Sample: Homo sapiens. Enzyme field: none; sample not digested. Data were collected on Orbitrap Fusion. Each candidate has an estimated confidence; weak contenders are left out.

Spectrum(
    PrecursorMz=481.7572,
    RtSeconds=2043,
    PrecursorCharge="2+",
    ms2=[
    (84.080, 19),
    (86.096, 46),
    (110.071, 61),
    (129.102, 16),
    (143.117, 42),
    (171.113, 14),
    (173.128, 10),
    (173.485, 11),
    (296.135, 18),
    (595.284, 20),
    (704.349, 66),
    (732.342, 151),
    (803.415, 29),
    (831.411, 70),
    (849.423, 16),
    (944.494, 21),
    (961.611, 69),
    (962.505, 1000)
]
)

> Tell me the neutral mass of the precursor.
961.500 Da [(m/z − 1.00728) × 2].

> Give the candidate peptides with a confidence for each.
GLEHSAHVL
P(correct): 85%
Alternatives: VAHETGHVL, probability 10%
More than one sequence is compatible with the scan.

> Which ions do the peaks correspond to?
962.505 [prec], 732.342 [b7], 831.411 [b8], 704.349 [a7], 110.071 [H immonium], 86.096 [L/I immonium], 143.117 [a2], 803.415 [a8], 595.284 [b6], 296.135 [internal HSA], 171.113 [b2]